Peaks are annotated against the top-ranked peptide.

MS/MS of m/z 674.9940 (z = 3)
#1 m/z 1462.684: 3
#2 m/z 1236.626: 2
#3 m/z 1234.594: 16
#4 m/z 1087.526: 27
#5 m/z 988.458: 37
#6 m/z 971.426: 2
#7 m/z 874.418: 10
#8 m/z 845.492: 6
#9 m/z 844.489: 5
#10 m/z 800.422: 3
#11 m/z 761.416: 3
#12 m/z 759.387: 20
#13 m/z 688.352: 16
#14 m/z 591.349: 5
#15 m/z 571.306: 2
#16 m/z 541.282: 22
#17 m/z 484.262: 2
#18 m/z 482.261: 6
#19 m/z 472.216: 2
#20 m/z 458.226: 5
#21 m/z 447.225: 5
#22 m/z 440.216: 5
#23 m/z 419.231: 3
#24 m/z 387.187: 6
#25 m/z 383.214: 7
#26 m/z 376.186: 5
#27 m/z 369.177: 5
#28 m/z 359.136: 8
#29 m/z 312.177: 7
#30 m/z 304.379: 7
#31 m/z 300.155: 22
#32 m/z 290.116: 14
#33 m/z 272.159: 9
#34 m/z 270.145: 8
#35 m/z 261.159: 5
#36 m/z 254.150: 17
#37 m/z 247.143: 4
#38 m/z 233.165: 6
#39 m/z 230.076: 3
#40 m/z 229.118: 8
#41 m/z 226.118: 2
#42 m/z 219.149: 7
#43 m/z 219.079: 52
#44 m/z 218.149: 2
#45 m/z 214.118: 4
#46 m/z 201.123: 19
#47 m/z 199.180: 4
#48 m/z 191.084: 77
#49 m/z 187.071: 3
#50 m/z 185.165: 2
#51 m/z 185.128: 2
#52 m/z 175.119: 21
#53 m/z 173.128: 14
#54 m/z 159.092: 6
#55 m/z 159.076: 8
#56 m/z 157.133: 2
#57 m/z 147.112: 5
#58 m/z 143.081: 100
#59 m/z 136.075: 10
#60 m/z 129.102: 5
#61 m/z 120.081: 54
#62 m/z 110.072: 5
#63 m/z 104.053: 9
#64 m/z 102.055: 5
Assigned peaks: 104.053 (imm. M), 110.072 (imm. H), 120.081 (imm. F), 157.133 (int LA-CO), 159.076 (int AS), 173.128 (int SL-CO), 175.119 (y1+), 185.128 (int LA), 187.071 (int AD), 191.084 (a2+), 201.123 (int SL), 214.118 (int VN), 219.079 (b2+), 219.149 (int FV-CO), 229.118 (int DL), 230.076 (int ND), 233.165 (int LF-CO), 247.143 (int FV), 254.150 (int ASL-H2O), 261.159 (int LF), 272.159 (int ASL), 290.116 (b3+), 300.155 (int LAD), 312.177 (y2+), 359.136 (b4-H2O+), 376.186 (int DLF), 383.214 (y3+), 387.187 (int SLAD), 447.225 (int ADLF), 472.216 (b5-H2O+), 484.262 (y4+), 541.282 (y5+), 688.352 (y6+), 759.387 (y7+), 874.418 (y8+), 971.426 (y9-NH3+), 988.458 (y9+), 1087.526 (y10+), 1234.594 (y11+)
Putative peptide: SMASLADLFVNDAFGTAHR
Posterior probability: 99%
Mods: none
Matched intensity: 73%
Bond coverage: 13 of 18
Observed mass: 2021.960 Da
Cleavage: one end was not made by the enzyme

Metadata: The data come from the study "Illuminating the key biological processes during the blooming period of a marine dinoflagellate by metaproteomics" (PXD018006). Origin (species): Prorocentrum donghaiense. The sample: material: cells (field phytoplankton); setting: coastal sea, dinoflagellate bloom area; extract: tryptic peptides, high-pH reversed-phase fraction. Enzyme used for proteolysis: trypsin. Mass spectrometer Q Exactive HF, fragmentation HCD.